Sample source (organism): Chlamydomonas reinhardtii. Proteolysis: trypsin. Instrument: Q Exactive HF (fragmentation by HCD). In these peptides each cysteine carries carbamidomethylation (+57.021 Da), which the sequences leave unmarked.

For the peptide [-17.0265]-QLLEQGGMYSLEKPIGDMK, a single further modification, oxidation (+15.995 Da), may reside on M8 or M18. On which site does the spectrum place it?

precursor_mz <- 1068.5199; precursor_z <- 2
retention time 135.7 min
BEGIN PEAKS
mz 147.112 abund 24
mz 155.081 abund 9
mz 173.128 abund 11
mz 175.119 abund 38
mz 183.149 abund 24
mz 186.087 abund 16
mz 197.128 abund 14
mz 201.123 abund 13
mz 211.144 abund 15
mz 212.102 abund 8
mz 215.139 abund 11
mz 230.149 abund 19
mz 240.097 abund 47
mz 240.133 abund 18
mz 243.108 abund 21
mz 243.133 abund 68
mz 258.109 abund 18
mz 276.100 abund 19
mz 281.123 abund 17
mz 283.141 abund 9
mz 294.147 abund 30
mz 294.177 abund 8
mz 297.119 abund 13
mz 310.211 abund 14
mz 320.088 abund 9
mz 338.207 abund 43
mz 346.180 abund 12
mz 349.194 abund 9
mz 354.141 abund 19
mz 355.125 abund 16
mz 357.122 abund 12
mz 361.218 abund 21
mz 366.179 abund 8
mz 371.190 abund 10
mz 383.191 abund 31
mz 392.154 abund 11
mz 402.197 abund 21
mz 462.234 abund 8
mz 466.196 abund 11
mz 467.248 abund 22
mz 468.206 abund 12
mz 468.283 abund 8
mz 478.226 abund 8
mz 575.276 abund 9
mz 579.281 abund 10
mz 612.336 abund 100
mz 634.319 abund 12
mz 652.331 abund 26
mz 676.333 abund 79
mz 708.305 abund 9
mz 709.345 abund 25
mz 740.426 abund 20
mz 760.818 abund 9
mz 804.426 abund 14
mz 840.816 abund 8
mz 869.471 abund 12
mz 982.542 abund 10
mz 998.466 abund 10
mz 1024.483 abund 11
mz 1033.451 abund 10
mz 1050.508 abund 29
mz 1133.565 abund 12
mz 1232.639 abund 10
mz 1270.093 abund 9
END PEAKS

Fits M18, not M8: y2 at 294.147, y6 at 676.333 and y7 at 804.426. The answer is M18, corresponding to [-17.0265]-QLLEQGGMYSLEKPIGDM[+15.9949]K.

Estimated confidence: almost certain
Identified fragments: y1 = 147.112; y2 = 294.147; y4 = 466.196; y5 = 579.281; y6 = 676.333; y7 = 804.426; y10 = 1133.565; b3 = 338.207; b4 = 467.248; b6 = 652.331; b7 = 709.345; y2-CH4SO = 230.149; y3-NH3 = 392.154; y4-CH4SO = 402.197; y6-CH4SO = 612.336; y7-CH4SO = 740.426; y8-CH4SO = 869.471; b6-H2O = 634.319; a2 = 197.128; a3 = 310.211; int(QGG) = 243.108; int(GDM[+15.9949]) = 320.088; int(LEQ) = 371.190; int(PIGD) = 383.191; int(LEKP) = 468.283